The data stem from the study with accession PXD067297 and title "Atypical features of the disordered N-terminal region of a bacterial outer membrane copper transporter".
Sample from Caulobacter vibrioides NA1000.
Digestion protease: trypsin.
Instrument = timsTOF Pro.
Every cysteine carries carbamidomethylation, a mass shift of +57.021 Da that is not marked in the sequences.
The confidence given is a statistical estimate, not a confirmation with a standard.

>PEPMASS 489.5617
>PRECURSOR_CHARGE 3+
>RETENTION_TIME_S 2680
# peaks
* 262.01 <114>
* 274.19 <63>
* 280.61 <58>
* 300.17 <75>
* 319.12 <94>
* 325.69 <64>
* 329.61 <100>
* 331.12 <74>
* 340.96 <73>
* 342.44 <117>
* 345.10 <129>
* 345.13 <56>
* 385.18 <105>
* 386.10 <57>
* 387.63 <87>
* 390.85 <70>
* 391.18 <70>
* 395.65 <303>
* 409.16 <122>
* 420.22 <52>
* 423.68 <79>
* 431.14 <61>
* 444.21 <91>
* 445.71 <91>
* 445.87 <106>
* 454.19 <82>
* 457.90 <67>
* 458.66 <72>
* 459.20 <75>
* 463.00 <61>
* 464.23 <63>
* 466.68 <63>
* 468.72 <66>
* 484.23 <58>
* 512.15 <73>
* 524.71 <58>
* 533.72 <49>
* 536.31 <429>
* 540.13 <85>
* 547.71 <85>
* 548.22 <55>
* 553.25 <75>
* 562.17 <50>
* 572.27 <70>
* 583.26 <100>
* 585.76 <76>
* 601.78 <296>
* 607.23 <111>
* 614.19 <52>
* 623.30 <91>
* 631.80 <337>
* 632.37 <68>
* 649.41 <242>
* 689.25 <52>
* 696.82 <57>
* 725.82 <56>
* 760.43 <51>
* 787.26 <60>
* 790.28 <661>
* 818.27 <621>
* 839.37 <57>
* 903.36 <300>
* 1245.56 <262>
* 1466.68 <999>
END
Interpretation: GFGNFQELYVVR, carrying a calcium ion in place of two protons (+37.947 Da) at an undetermined site - toss-up
Precursor neutral mass: 1465.663 Da
Peak identities: 274.19 -> y2+ | 536.31 -> y4+ | 631.80 -> y10++ | 632.37 -> y5-NH3+ | 649.41 -> y5+ | 696.82 -> y11-NH3++ | 790.28 -> a7+ | 818.27 -> b7+ | 1245.56 -> y10-NH3+ | 1466.68 -> precursor+